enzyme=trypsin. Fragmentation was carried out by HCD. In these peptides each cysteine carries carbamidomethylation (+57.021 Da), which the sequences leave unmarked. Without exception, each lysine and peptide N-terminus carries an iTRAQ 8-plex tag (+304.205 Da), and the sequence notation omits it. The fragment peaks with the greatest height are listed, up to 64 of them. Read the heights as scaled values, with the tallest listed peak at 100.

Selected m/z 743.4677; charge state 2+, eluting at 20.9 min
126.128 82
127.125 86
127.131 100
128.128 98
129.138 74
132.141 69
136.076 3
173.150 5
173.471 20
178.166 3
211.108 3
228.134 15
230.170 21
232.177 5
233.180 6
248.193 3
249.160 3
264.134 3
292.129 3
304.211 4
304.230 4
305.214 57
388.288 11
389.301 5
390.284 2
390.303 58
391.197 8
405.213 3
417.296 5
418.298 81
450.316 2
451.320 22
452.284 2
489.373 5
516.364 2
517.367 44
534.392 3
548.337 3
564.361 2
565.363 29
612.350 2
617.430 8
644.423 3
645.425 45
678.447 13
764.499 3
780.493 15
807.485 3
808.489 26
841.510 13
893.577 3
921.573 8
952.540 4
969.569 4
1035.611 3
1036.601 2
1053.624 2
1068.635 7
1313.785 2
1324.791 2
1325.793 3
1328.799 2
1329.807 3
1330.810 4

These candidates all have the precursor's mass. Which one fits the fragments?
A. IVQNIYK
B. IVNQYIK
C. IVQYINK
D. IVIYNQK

Selected: C, IVQYINK. How many b and y ions does each candidate match? 8 for A, 6 for B, 12 for C and 6 for D.

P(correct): 0.99
Peak assignments:
136.076 Imm-Y
305.214 whole tag
390.303 a1+
391.197 internal VQY
405.213 internal QYI
418.298 b1+
451.320 y1+
489.373 a2+
517.367 b2+
548.337 y2-NH3+
565.363 y2+
617.430 a3+
645.425 b3+
678.447 y3+
780.493 a4+
808.489 b4+
841.510 y4+
893.577 a5+
921.573 b5+
952.540 y5-NH3+
969.569 y5+
1035.611 b6+
1036.601 b6+ iso1
1068.635 y6+